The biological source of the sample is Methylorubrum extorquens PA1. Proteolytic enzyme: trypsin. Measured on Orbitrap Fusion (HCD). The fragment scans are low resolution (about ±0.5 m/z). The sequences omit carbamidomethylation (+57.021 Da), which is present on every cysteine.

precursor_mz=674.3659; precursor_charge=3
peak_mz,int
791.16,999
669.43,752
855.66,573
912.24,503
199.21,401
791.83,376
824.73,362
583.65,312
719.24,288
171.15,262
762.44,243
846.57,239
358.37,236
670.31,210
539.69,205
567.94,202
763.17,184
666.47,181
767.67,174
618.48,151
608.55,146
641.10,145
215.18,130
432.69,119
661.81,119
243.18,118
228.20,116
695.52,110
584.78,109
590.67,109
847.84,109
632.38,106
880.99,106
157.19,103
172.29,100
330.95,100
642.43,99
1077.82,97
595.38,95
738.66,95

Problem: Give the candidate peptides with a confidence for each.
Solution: VVIEGSVGDAPVADVQRPGR (confident)

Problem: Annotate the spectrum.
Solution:
- 791.16: y16++
- 669.43: y13++
- 855.66: y17++
- 912.24: y18++
- 199.21: b2
- 583.65: y11++
- 719.24: y14++
- 171.15: a2
- 762.44: y15++
- 666.47: b7-H2O
- 608.55: y18+++
- 641.10: y12++
- 215.18: y2-NH3
- 243.18: y4++
- 595.38: y5-H2O

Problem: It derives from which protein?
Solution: L,D-transpeptidase (KEC54_15695, A0AAX3WBL7), residues 141 to 160; number of other genes with the same peptide: 1.

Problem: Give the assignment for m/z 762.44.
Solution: The ion observed at m/z 762.44 is y15++. It represents the last 15 residues (SVGDAPVADVQRPGR), charge 2+.